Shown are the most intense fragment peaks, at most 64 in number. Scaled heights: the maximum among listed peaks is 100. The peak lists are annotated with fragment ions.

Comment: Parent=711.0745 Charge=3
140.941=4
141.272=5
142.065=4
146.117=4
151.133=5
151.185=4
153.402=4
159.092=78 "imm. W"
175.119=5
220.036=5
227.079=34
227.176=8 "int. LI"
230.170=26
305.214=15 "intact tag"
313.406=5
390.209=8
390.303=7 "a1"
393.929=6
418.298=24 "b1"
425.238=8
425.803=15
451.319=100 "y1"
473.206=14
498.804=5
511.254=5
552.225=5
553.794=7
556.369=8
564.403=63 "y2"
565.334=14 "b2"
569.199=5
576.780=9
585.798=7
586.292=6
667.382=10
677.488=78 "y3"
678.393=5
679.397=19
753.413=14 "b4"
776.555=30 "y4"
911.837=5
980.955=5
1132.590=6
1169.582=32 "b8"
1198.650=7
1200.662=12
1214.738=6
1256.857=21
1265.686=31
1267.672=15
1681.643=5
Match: [TMTpro]-LM[Oxidation]TSSTNNWVLIK[TMTpro] - 0.99
Modified residues: a TMTpro tag on the N-terminus, oxidation on M2 and a TMTpro tag on K13
Matched intensity: 56%
Bond coverage: 8 of 12
Protein: AP-3 complex subunit delta-1 (Ap3d1, F7F0K5)
Position in protein: 228-240
Species: Rattus norvegicus
Precursor neutral mass: 2130.202 Da

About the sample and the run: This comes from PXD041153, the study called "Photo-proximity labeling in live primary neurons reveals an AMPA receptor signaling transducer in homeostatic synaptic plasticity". The analysed material came from Rattus norvegicus. Proteolysis: trypsin. Acquisition was done on Orbitrap Exploris 480. Fragment m/z values are singly charged equivalents where a charge could be assigned, and as recorded otherwise.